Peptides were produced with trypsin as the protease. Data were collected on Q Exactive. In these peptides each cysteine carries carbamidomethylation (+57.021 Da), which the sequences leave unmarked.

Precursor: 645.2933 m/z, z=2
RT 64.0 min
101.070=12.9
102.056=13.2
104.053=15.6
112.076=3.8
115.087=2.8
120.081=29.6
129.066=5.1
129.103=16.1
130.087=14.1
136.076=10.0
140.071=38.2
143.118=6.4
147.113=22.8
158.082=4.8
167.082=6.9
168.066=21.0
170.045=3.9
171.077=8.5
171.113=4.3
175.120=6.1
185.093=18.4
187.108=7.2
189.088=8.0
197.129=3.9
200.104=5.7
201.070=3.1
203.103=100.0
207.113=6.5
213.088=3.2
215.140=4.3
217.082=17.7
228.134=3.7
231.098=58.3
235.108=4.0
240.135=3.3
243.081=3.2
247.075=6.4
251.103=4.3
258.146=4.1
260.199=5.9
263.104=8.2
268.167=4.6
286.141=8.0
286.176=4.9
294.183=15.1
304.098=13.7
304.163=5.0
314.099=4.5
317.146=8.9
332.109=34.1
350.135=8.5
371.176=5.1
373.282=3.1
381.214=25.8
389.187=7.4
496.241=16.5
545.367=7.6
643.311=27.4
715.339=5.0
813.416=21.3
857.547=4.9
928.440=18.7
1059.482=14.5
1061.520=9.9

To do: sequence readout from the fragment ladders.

The neutral mass is 1288.572 Da for the 2+ precursor at m/z 645.2933.

y ladder, read from the C-terminal end, beginning with water plus a proton (19.018):
y1 147.113: +128.095 = K
y2 294.183: +147.070 = F
y3 381.214: +87.031 = S
y4 496.241: +115.027 = D
y5 643.311: +147.070 = F
y7 813.416: +170.105 = possibly A + V, or G + L/I (order not shown)
y8 928.440: +115.024 = D
y9 1059.482: +131.042 = M
From the last y ion up to MH+: 230.10 = possibly E + T, or M + V (order not shown)

What the steps support is <gap 230.10>MD<gap 170.105>FDSFK; they leave the rest open.

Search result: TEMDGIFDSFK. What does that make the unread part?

TE accounts for the 230.10 gap (calc. 230.090).
GI accounts for the 170.105 gap (calc. 170.106).
Peptide mass: 1288.565 Da (calculated).

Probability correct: 0.99
Fragment ions: 102.056 [imm(E)], 104.053 [imm(M)], 120.081 [imm(F)], 129.103 [y1-H2O], 130.087 [y1-NH3], 143.118 [int GI-CO], 147.113 [y1], 171.113 [int GI], 203.103 [a2], 207.113 [int SF-CO], 213.088 [b2-H2O], 231.098 [b2], 235.108 [int SF], 247.075 [int MD], 263.104 [int FD], 286.141 [int DGI], 294.183 [y2], 304.098 [int MDG], 350.135 [int FDS], 381.214 [y3], 496.241 [y4], 643.311 [y5], 813.416 [y7], 928.440 [y8], 1059.482 [y9]
Probable co-eluting peptide: TDDVAQITALLK, charge 2, m/z 644.37; its peaks: 217.082 [b2], 260.199 [y2], 332.109 [b3], 373.282 [y3], 545.367 [y5], 857.547 [y8]